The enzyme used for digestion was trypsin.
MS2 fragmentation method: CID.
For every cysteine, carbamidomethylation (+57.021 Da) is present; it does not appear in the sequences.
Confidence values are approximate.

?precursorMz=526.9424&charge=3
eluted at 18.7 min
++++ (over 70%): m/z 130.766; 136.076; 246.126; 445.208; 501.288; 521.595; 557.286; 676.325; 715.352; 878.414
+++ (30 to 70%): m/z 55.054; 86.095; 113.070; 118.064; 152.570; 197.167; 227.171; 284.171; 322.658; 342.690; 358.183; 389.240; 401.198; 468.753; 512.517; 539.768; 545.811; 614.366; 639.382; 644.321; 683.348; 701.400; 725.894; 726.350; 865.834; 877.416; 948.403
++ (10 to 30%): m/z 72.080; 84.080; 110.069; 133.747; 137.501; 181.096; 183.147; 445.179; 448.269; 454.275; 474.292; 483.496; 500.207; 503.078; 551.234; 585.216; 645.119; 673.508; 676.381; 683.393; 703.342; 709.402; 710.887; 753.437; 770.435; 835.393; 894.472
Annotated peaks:
284.171  y2 +HK
557.286  y4 +LC
644.321  y5 +S
322.658  y5²⁺
715.352  y6 +A
358.183  y6²⁺
878.414  y7 +Y
539.768  y9²⁺ +LS
676.325  y11²⁺ +CL
501.288  b4
614.366  b5 +L
701.400  b6 +S
683.393  b6-H2O
342.690  b6-NH3²⁺
72.080  imm V
84.080  imm K-NH3
86.095  imm L/I
110.069  imm H
136.076  imm Y
Hits:
  KVCLLSYASLCHK (99%)
Mods: only the fixed ones; Elemental formula: C69H115N19O19S2; Calculated monoisotopic mass: 1577.8058 Da; Intensity explained: 39%; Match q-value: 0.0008; Neutral mass: 1577.805 Da